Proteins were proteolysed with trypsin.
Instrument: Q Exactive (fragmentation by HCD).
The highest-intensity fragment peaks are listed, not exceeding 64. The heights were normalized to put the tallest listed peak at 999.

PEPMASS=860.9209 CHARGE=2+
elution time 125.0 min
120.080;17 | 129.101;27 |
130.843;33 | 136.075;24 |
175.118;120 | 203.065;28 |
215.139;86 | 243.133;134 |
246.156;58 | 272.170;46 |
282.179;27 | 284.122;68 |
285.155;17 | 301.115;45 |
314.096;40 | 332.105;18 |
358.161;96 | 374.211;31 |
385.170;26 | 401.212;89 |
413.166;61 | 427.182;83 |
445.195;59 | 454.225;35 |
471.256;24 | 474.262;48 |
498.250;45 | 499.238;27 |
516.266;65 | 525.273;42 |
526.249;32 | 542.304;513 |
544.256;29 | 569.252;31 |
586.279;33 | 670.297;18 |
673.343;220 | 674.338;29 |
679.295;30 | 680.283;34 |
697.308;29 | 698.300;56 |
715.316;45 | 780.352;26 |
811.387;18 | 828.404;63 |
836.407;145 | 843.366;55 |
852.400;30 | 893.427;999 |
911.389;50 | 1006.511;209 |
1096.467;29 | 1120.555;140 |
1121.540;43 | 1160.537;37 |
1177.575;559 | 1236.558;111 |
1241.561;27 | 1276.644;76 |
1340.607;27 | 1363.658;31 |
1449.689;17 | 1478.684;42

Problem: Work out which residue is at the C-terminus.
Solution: It is arginine (R).

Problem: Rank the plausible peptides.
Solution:
#1 LEDSVGNIGFM(ox)PAQAR, almost certain

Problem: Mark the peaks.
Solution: 120.08: imm. F; 175.12: y1; 203.07: internal DS; 215.14: a2; 243.13: b2; 246.16: y2; 285.16: internal GNI; 314.10: internal EDS-H2O; 332.11: internal EDS; 358.16: b3; 374.21: y3; 427.18: b4-H2O; 445.20: b4; 516.27: a5; 525.27: y5-NH3; 526.25: b5-H2O; 542.30: y5; 544.26: b5; 673.34: y13-H2O 2+; 697.31: b7-H2O; 698.30: b7-NH3; 811.39: b8-NH3; 828.40: b8; 836.41: y7; 852.40: parent-NH3 2+; 893.43: y8; 1006.51: y9; 1120.56: y10; 1177.58: y11; 1276.64: y12

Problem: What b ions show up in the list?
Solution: b2, b3, b4, b5 and b8.

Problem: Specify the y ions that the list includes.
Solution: y1, y2, y3, y5, y7, y8, y9, y10, y11 and y12.